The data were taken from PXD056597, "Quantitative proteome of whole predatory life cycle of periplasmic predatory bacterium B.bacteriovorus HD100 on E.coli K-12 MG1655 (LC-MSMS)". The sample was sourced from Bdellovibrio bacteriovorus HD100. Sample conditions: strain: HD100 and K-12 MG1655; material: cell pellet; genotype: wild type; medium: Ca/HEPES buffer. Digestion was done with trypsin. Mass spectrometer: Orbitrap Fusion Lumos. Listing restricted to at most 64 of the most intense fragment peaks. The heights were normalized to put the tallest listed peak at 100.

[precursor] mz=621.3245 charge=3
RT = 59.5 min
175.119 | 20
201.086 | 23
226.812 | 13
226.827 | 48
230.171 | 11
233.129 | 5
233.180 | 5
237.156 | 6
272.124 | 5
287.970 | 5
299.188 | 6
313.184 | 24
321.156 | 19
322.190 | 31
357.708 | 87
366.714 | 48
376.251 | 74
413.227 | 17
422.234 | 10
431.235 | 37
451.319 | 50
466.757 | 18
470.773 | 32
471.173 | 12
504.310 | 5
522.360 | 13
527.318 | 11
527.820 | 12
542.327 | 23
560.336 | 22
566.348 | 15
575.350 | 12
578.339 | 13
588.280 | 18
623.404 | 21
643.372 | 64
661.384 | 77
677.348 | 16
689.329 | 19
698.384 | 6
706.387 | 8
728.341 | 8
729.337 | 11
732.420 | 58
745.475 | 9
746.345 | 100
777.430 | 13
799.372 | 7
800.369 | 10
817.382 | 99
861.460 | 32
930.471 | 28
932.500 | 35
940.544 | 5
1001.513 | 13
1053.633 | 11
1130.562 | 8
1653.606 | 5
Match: [TMTpro]-APSTAEALAGTSYYR, firm, 99%
Molecular formula: C76[13C]7H129N19[15N]2O27
Error: -1.4 ppm
Share of listed intensity explained: 55%
Bonds covered: 11 of 14
Organism: Bdellovibrio bacteriovorus
Neutral mass: 1860.952 Da
Stretches of unproven order: P2-S3, S12-Y14
Annotation:
* 746.345 = y6
* 817.382 = y7
* 661.384 = b4
* 376.251 = b1
* 643.372 = b4-H2O
* 732.420 = b5
* 932.500 = b7
* 861.460 = b6
* 930.471 = y8
* 313.184 = internal-ALAG
* 542.327 = b3-H2O
* 201.086 = internal-AE
* 560.336 = b3
* 175.119 = y1
* 689.329 = y5
* 321.156 = y2-NH3
* 588.280 = y4
* 1001.513 = y9
* 1130.562 = y10
* 728.341 = y6-H2O
* 799.372 = y7-H2O
* 272.124 = internal-AEA